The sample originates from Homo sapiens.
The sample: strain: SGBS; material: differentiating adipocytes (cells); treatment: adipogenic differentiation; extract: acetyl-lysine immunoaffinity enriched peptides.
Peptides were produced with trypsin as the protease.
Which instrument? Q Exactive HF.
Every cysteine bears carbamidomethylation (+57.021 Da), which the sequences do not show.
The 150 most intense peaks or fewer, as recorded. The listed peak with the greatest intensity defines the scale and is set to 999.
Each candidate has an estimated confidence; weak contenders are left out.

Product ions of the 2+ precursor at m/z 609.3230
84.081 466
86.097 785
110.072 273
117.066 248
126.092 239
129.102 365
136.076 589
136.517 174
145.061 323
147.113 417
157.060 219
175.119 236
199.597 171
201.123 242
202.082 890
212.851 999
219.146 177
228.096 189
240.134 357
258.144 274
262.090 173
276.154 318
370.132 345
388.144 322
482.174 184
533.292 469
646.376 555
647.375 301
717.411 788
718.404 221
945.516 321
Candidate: SGGADLALGSIEK, probability 0.99
Matched intensity: 64%
Cleavages seen: 9 of 12
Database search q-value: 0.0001
Protein: Perilipin-1 (PLIN1, O60240)
Organism: Homo sapiens
Termini: one end was not made by the enzyme
Order not shown by the fragments: S1-G2, G9-I11
Ions assigned: 84.08 immonium K-NH3 | 86.10 immonium L/I | 117.07 a2 | 129.10 y1-H2O | 145.06 b2 | 147.11 y1 | 201.12 SI internal | 202.08 b3 | 258.14 y2-H2O | 276.15 y2 | 370.13 b5-H2O | 388.14 b5 | 533.29 y5 | 646.38 y6 | 647.38 y6 13C | 717.41 y7 | 945.52 y9